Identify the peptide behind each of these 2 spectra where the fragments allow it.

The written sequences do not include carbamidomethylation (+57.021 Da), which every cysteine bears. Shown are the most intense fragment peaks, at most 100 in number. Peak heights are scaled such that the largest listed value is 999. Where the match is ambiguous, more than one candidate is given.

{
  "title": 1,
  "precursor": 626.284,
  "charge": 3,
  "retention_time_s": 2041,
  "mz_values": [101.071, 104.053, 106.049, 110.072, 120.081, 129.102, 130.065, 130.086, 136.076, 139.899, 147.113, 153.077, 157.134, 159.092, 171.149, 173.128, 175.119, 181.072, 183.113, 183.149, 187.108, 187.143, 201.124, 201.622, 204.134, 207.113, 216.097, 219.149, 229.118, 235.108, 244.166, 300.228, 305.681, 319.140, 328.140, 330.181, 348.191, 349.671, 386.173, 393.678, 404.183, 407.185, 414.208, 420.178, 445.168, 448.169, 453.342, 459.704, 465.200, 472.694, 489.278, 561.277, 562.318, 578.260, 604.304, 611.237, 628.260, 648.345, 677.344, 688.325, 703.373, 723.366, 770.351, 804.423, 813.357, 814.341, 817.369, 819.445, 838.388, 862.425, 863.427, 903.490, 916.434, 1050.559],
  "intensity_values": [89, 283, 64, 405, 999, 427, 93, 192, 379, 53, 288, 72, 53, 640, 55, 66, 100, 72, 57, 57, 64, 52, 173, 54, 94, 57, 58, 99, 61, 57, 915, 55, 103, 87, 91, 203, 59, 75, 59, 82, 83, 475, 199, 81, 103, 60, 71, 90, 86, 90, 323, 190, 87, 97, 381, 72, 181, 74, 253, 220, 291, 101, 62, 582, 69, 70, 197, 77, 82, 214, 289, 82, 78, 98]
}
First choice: [+43.0058]-HFHYWFVESQNDPK 80% / anything else 20%
Measured neutral mass: 1875.830 Da
Interpreted peaks: 147.113 (y(1)) | 244.166 (y(2)) | 688.325 (y(6)) | 817.369 (y(7)) | 916.434 (y(8)) | 181.072 (b(1)) | 328.140 (b(2)) | 465.200 (b(3)) | 628.260 (b(4)) | 814.341 (b(5)) | 129.102 (y(1)-H2O) | 130.086 (y(1)-NH3) | 153.077 (a(1)) | 445.168 (internal SQND) | 101.071 (Q immonium) | 110.072 (H immonium) | 120.081 (F immonium) | 136.076 (Y immonium) | 159.092 (W immonium)

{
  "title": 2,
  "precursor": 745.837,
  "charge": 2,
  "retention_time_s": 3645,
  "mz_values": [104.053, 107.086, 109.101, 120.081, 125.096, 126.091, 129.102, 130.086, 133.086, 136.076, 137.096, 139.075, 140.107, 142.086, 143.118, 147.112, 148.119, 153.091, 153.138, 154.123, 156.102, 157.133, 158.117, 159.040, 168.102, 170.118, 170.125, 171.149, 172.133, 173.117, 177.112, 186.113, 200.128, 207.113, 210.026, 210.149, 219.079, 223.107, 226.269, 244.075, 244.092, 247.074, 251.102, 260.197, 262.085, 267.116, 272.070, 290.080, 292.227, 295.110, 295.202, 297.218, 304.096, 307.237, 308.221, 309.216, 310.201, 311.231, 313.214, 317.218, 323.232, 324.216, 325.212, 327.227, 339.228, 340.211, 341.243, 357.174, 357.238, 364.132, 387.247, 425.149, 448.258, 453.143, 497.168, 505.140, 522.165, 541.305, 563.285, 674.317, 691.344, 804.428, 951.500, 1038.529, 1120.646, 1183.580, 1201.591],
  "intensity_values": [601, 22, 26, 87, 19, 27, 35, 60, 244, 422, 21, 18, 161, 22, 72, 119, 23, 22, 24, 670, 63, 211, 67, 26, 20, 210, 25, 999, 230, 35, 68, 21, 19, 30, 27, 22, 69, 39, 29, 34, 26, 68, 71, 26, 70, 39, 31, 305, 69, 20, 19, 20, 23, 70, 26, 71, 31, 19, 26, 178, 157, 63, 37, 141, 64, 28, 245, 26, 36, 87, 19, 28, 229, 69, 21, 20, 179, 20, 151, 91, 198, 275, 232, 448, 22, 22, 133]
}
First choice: [+43.0058]-DMYSFLQDMGLK 80% / anything else 20%
Measured neutral mass: 1489.659 Da
Interpreted peaks: 147.112 (y(1)) | 260.197 (y(2)) | 317.218 (y(3)) | 448.258 (y(4)) | 563.285 (y(5)) | 691.344 (y(6)) | 804.428 (y(7)) | 951.500 (y(8)) | 1038.529 (y(9)) | 1201.591 (y(10)) | 159.040 (b(1)) | 290.080 (b(2)) | 453.143 (b(3)) | 129.102 (y(1)-H2O) | 130.086 (y(1)-NH3) | 674.317 (y(6)-NH3) | 1183.580 (y(10)-H2O) | 272.070 (b(2)-H2O) | 522.165 (b(4)-H2O) | 262.085 (a(2)) | 425.149 (a(3)) | 219.079 (internal DM-CO) | 223.107 (internal YS-CO) | 244.092 (internal QD) | 247.074 (internal DM) | 251.102 (internal YS) | 267.116 (internal MY-CO) | 295.110 (internal MY) | 304.096 (internal DMG) | 357.174 (internal LQD) | 104.053 (M immonium) | 120.081 (F immonium) | 136.076 (Y immonium)

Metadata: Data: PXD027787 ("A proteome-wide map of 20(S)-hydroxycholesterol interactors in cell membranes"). Taxonomy: Mus musculus. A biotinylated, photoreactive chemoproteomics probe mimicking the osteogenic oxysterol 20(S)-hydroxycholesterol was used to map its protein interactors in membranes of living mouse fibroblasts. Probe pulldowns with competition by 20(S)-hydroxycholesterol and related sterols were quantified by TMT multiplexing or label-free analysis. Proteolytic enzyme: trypsin. Ions fragmented via HCD.